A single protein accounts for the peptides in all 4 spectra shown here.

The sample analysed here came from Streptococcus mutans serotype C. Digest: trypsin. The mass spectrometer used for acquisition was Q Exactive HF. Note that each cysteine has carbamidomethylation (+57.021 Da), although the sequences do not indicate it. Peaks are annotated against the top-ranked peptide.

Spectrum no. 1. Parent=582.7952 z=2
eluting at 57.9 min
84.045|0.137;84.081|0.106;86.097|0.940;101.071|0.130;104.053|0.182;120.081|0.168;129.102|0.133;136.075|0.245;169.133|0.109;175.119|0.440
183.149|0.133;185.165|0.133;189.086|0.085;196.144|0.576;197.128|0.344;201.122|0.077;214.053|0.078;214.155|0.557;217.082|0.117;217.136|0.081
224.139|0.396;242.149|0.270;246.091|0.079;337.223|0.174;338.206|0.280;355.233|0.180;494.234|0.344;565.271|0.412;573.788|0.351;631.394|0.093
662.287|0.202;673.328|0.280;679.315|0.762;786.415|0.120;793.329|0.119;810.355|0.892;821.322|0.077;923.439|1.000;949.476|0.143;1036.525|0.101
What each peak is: 175.12 [y1 +R] | 494.23 [y4 +GFD] | 565.27 [y5 +A] | 679.32 [y6 +N] | 810.36 [y7 +M] | 923.44 [y8 +L] | 1036.53 [y9 +L] | 242.15 [b2 +QL] | 355.23 [b3 +L] | 662.29 [y6-NH3] | 793.33 [y7-NH3] | 224.14 [b2-H2O] | 337.22 [b3-H2O] | 338.21 [b3-NH3] | 101.07 [a1] | 214.16 [a2] | 573.79 [p-H2O(2+)] | 246.09 [internal MN] | 84.05 [Q-NH3 immonium] | 86.10 [L/I immonium] | 104.05 [M immonium] | 120.08 [F immonium]
Best match: QLLMNAGFDR
Probability correct: 99%

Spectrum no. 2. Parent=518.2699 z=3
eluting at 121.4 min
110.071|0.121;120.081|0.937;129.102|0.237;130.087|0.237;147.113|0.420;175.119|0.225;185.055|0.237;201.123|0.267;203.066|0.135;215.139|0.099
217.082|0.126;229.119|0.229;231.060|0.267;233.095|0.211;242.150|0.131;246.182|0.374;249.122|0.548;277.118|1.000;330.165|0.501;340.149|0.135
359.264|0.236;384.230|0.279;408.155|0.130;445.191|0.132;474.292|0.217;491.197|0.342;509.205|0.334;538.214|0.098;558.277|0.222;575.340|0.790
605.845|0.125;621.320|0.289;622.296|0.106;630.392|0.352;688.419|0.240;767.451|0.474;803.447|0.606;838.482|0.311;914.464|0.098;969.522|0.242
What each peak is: 147.11 [y1 +K] | 246.18 [y2 +V] | 359.26 [y3 +L] | 474.29 [y4 +D] | 575.34 [y5 +T] | 688.42 [y6 +L] | 803.45 [y7 +D] | 277.12 [b2 +FE] | 408.16 [b3 +M] | 509.21 [b4 +T] | 622.30 [b5 +L] | 129.10 [y1-H2O] | 130.09 [y1-NH3] | 491.20 [b4-H2O] | 249.12 [a2] | 201.12 [internal DL-CO] | 215.14 [internal TL] | 217.08 [internal TD] | 229.12 [internal DL] | 233.10 [internal MT] | 242.15 [internal LQ] | 330.17 [internal DLT] | 445.19 [internal DLTD] | 120.08 [F immonium]
Best match: FEMTLQDLTDLVK
Probability correct: 99%

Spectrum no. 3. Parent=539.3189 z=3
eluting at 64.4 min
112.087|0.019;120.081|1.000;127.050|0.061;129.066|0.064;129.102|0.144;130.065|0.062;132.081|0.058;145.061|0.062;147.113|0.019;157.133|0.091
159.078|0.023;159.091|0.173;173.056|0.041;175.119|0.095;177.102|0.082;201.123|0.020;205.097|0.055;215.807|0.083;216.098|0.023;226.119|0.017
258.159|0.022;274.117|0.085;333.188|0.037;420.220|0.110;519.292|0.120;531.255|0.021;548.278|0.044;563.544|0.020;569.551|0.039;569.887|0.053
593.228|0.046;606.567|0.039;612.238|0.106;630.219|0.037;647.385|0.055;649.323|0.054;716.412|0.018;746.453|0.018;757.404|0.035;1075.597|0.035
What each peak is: 147.11 [y1 +K] | 519.29 [y5] | 647.39 [y6 +K] | 746.45 [y7 +V] | 1075.60 [y10 +TDI] | 716.41 [y13(2+) +DKL] | 757.40 [b7] | 129.10 [y1-H2O] | 201.12 [y2-NH3] | 157.13 [a2] | 129.07 [internal GA] | 177.10 [internal FG-CO] | 205.10 [internal FG] | 120.08 [F immonium]
Best match: AIDKLTDIVKPFGAK
Probability correct: 99%

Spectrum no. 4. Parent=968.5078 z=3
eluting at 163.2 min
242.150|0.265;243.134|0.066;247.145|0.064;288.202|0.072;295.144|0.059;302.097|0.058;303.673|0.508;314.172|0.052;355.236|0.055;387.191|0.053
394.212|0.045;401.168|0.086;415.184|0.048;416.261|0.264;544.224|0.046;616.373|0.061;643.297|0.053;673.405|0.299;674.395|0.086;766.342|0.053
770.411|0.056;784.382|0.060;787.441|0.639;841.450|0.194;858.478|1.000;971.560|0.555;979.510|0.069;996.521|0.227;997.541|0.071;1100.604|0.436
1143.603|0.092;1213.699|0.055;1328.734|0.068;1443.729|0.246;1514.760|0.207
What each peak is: 288.20 [y2 +LR] | 416.26 [y4 +GA] | 616.37 [y6 +SL] | 673.41 [y7 +G] | 787.44 [y8 +N] | 858.48 [y9 +A] | 971.56 [y10 +I] | 1100.60 [y11 +E] | 1213.70 [y12 +L] | 1328.73 [y13 +D] | 1443.73 [y14 +D] | 1514.76 [y15 +A] | 242.15 [b2 +LQ] | 355.24 [b3 +L] | 784.38 [b7] | 996.52 [b9 +LV] | 1143.60 [b10 +F] | 770.41 [y8-NH3] | 841.45 [y9-NH3] | 979.51 [b9-NH3] | 243.13 [internal LE] | 247.15 [internal VF] | 295.14 [internal FF] | 302.10 [internal ADD] | 314.17 [internal LEA] | 394.21 [internal VFF] | 401.17 [internal VADD] | 415.18 [internal ADDL]
Best match: LQLEANDLVFFVADDLEIANGSLGALR
Probability correct: 99%

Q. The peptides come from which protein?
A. Aspartate--tRNA ligase 2 (aspS2, Q8DRV9).

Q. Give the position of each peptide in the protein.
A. QLLMNAGFDR (202-211), FEMTLQDLTDLVK (292-304), AIDKLTDIVKPFGAK (333-347), LQLEANDLVFFVADDLEIANGSLGALR (378-404).

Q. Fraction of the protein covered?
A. 11% of the sequence (65 out of 589 residues).